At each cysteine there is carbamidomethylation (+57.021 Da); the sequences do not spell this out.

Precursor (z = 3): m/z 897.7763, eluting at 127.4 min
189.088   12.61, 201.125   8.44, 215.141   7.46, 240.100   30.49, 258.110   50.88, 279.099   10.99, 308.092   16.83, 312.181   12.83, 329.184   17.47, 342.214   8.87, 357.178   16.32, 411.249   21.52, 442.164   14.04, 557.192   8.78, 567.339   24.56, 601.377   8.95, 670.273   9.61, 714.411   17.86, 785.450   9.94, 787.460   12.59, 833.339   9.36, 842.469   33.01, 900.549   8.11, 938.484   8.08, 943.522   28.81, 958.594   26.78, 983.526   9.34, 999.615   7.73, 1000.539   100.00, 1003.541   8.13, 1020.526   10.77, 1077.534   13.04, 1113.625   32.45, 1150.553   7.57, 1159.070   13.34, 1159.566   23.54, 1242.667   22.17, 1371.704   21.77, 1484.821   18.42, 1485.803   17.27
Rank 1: TSSVYDYYDILEEIGTGAFGVVHR
Confidence in the match: firm, 99%
Could also be: none
Modifications: none; Molecular formula: C122H179N29O40; Calculated mass: 2690.2864 Da; Precursor error: +7.7 ppm; Explained intensity: 70%; Cleavages seen: 15 of 23; Protein: Putative serine/threonine protein kinase (A0A4D5RZT7); Position in protein: 3366-3389; Residues whose order the peaks leave open: T1-S2, S3-V4, D6-Y7, Y8-L11, G20-V21, H23-R24
Fragment assignments:
b2+	189.09
b3-H2O+	258.11
int YD	279.10
y2+	312.18
int IGTG	329.18
b4-H2O+	357.18
y3+	411.25
int YDY	442.16
int DYYD	557.19
y5+	567.34
y6+	714.41
y7+	785.45
y8+	842.47
y17++	938.48
y9+	943.52
y10+	1000.54
y19++	1077.53
y11+	1113.63
y20-NH3++	1150.55
y20++	1159.07
y20++ isotope	1159.57
y12+	1242.67
y13+	1371.70

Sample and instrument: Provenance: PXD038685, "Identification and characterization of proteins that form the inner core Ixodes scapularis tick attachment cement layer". The study's record names Ixodes scapularis and Oryctolagus cuniculus. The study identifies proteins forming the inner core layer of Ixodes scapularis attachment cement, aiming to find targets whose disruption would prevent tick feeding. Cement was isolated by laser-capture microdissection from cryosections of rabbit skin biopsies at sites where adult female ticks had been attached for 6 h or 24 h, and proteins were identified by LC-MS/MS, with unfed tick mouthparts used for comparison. Sample conditions: extract: urea protein extract, trypsin digest. For digestion, trypsin was used. Instrument for these spectra: Q Exactive HF.